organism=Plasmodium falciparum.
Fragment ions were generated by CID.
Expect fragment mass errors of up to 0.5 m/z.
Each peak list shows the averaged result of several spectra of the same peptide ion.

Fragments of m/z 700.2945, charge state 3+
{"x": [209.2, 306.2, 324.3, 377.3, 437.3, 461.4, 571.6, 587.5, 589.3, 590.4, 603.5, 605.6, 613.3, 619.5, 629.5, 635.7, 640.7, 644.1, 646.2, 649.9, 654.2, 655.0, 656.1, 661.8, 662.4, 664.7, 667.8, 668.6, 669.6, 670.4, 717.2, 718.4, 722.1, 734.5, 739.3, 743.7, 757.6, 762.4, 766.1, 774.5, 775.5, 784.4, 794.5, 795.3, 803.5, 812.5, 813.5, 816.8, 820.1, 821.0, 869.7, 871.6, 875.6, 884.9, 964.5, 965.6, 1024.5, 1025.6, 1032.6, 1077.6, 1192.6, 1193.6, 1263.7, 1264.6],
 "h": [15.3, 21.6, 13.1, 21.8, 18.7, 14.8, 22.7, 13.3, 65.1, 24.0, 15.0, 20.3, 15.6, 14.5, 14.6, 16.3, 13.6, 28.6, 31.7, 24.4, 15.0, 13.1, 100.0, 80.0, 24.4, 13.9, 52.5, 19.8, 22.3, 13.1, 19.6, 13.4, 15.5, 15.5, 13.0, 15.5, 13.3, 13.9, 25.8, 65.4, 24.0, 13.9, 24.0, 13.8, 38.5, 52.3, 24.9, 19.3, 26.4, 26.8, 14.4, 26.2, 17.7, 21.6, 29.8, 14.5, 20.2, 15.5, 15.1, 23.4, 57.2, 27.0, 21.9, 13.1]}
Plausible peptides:
- GAS(ph)TTAGS(ph)TTGATTGANAVQSK	very low
- GAS(ph)TT(ph)AGSTTGATTGANAVQSK	very low
- GAST(ph)TAGS(ph)TTGATTGANAVQSK	very low
- GASTT(ph)AGS(ph)TTGATTGANAVQSK	very low
Explained peaks (first sequence): 461.4 is y4; 603.5 is y13++; 646.2 is y6; 654.2 is y14++ or b14-H2O++; 667.8 is precursor-H3PO4+++; 717.2 is y7 or y16-H3PO4++; 766.1 is y16++; 774.5 is y8; 775.5 is y8 isotope; 784.4 is b17++; 869.7 is b19++; 875.6 is y9